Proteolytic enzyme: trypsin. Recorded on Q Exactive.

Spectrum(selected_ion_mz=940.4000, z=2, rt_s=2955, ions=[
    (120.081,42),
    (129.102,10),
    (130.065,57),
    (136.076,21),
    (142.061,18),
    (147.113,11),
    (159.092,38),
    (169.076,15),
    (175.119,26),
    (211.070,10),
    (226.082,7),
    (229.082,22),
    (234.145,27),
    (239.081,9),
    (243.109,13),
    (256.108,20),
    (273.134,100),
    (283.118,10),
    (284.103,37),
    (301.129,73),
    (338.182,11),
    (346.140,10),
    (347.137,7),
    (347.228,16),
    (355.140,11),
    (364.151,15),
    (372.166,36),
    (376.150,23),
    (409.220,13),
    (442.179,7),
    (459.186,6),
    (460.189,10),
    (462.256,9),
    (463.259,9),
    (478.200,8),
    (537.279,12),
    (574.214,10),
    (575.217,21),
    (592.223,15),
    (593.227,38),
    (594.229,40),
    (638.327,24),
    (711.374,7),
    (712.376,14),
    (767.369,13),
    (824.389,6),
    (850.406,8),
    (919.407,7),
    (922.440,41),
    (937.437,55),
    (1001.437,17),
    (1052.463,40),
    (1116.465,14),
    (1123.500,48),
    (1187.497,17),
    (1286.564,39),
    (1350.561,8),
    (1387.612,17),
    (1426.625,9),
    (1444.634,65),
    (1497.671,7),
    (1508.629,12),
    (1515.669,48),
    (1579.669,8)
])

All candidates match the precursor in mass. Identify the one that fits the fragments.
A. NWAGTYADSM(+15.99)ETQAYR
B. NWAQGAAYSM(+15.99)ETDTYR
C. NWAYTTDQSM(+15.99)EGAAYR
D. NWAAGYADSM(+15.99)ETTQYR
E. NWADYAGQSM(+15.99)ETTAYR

It is A, NWAGTYADSM(+15.99)ETQAYR.

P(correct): 99%
Peaks accounted for: 136.076 -> immonium Y | 159.092 -> immonium W | 175.119 -> y1 | 273.134 -> a2 | 283.118 -> b2-18 | 284.103 -> b2-17 | 301.129 -> b2 | 338.182 -> y2 | 355.140 -> b3-17 | 372.166 -> b3 | 409.220 -> y3 | 537.279 -> y4 | 638.327 -> y5 | 767.369 -> y6 | 850.406 -> y7-64 | 937.437 -> y8-64 | 1001.437 -> y8 | 1052.463 -> y9-64 | 1116.465 -> y9 | 1123.500 -> y10-64 | 1187.497 -> y10 | 1286.564 -> y11-64 | 1350.561 -> y11 | 1387.612 -> y12-64 | 1444.634 -> y13-64 | 1508.629 -> y13 | 1515.669 -> y14-64 | 1579.669 -> y14